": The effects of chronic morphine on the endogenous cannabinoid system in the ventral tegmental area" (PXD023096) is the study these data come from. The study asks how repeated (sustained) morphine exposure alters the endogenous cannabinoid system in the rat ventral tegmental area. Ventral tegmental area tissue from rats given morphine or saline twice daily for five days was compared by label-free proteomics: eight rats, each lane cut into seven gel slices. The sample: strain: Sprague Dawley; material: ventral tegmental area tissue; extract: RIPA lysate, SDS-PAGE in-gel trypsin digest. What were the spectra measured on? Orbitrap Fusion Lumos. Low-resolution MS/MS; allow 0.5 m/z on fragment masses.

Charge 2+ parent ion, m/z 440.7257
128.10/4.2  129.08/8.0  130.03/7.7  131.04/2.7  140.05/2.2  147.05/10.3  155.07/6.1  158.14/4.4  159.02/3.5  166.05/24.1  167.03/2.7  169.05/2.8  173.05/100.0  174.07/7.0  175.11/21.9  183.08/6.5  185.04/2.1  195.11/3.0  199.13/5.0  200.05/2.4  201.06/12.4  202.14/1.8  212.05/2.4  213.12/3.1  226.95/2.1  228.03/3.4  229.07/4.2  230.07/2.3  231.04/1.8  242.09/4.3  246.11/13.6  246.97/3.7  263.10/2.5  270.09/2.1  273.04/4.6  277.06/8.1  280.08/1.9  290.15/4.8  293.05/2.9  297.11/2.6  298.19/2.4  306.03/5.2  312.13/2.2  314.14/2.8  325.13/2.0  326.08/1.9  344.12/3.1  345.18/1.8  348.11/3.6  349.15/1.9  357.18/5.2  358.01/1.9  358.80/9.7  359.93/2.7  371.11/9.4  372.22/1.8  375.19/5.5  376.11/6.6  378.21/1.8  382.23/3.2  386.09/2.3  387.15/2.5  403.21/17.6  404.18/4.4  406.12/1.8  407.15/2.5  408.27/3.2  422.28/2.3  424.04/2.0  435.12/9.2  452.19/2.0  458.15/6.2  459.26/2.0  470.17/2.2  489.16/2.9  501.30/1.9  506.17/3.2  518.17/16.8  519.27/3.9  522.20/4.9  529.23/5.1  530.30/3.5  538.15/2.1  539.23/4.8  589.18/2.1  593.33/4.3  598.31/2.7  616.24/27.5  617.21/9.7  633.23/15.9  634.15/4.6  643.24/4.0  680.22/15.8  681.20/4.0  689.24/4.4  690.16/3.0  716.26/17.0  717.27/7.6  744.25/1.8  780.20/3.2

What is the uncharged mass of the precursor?
M = (m/z − 1.00728) × 2 = 879.437 Da.

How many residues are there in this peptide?
8 residues long.

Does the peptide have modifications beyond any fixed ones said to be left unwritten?
Yes. Modification(s): oxidation on M5.

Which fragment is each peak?
y1 at 147.05 | y2 at 246.11 | y3 at 375.19 | y4 at 522.20 | y5 at 593.33 | y6 at 680.22 | b2 at 201.06 | b5 at 506.17 | y1-H2O at 129.08 | y2-NH3 at 229.07 | y3-H2O at 357.18 | b2-H2O at 183.08 | b3-H2O at 270.09 | b7-H2O at 716.26 | a2 at 173.05 | y6 isotope at 681.20 | b7-H2O isotope at 717.27

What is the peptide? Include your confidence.
SLSAM(ox)EVK
Certainty: very high

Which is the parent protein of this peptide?
Alanine--tRNA ligase, cytoplasmic (Aars1, P50475), residues 773 to 780.

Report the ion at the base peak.
The ion a2 gives the peak at m/z 173.05; it corresponds to the first 2 residues (SL), charge 1+, minus CO.

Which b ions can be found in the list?
b2 and b5.